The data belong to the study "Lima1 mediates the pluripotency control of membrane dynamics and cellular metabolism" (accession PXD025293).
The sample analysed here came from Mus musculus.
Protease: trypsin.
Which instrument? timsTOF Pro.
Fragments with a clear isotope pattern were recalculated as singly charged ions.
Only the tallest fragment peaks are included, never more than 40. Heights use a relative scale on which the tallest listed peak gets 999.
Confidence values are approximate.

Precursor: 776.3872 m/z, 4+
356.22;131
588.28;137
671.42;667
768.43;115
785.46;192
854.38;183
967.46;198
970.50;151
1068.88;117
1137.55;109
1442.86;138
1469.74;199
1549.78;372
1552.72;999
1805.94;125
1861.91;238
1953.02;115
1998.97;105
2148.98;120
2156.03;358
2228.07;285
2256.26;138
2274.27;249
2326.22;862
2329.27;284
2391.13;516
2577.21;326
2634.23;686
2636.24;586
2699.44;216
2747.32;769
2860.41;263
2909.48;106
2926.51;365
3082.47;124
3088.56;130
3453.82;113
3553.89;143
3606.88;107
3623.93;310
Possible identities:
1) ELILGWYATGHDITEHSVLIHEYYSR, 0.90
Formula: C143H208N36O42 | Calculated monoisotopic mass: 3101.5247 Da | Mass error: -1.6 ppm | Explained intensity: 36% | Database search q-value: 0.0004 | From protein: Eukaryotic translation initiation factor 3 subunit F (Eif3f, Q9DCH4) | Position in protein: 171-196 | Protein's organism: Mus musculus | Observed mass: 3101.520 Da | Order not shown by the fragments: E1-L2, A8-G10, D12-I13, T14-L19, H21-E22, Y23-R26
Assignments:
| m/z | ion |
|---|---|
| 356.22 | b3 |
| 588.28 | y4 |
| 854.38 | y6 |
| 967.46 | y7 |
| 1469.74 | b13 |
| 1861.91 | y15 |
| 1998.97 | y16 |
| 2228.07 | y19 |
| 2391.13 | y20 |
| 2577.21 | y21 |
| 2634.23 | y22 |
| 2747.32 | y23 |
| 2860.41 | y24 |